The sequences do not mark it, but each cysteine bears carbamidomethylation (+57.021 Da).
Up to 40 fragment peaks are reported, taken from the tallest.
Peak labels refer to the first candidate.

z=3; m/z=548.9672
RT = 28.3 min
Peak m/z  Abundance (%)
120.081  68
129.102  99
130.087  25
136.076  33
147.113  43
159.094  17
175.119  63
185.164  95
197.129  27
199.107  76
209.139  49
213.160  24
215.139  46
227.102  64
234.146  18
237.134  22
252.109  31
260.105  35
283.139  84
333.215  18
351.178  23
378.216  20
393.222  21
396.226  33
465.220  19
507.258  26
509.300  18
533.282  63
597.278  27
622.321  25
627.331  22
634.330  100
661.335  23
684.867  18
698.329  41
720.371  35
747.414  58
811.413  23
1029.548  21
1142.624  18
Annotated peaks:
175.119  y1 +R
393.222  y3 +AF
597.278  y5 +GM[+15.9949]
698.329  y6 +T
811.413  y7 +L
213.160  b2 +VI
533.282  y5-64
634.330  y6-64
747.414  y7-64
1029.548  y10-64
1142.624  y11-64
185.164  a2
283.139  int N[-17.0265]GK
396.226  int LN[-17.0265]GK
622.321  int PELN[-17.0265]GK
120.081  immonium F
Rank 1: VIPELN[-17.0265]GKLTGM[+15.9949]AFR
Confidence: speculative

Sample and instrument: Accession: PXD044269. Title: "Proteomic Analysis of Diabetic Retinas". The analysed material came from Mus musculus. Enzyme used for proteolysis: trypsin. Instrument used: LTQ Orbitrap Velos. Fragmentation used: HCD.